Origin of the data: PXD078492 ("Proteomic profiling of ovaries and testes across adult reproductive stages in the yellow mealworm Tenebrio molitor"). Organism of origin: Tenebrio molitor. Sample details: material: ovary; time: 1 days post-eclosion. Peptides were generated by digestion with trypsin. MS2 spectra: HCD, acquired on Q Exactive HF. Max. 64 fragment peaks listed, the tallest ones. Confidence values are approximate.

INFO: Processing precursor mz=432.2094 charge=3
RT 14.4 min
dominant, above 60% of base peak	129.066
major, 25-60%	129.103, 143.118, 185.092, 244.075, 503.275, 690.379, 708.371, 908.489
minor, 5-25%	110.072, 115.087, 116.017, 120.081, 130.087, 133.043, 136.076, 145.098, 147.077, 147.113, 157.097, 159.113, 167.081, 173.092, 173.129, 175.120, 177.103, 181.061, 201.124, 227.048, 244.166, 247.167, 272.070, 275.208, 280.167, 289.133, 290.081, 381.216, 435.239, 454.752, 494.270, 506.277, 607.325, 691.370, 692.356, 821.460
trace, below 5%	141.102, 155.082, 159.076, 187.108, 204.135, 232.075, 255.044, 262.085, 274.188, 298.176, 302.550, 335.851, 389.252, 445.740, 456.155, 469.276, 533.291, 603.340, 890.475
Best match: EC[Carbamidomethyl]PSLTTAC[Carbamidomethyl]KK
Conf.: high
Could also be: none
Modifications: carbamidomethylation on C2 and carbamidomethylation on C9 | Molecular formula: C52H91N15O19S2 | Calculated mass: 1293.6057 Da | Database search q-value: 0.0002 | From protein: Uncharacterized protein (GEV33_005744, A0A8J6LCC4) | Protein positions: 35-45 | Taxon: Tenebrio molitor | Precursor neutral mass: 1293.606 Da
Marked peaks:
129.103 y1-H2O
908.489 y8
708.371 y6
503.275 y9++
607.325 y5
147.113 y1
272.070 b2-H2O
821.460 y7
506.277 y4
133.043 Imm-C(cam)
290.081 b2
435.239 y3
130.087 y1-NH3
275.208 y2
280.167 internal-PSL-H2O
454.752 y8++
494.270 y9-H2O++
890.475 y8-H2O
335.851 y9+++
298.176 internal-PSL
445.740 y8-H2O++
262.085 a2
456.155 b4-H2O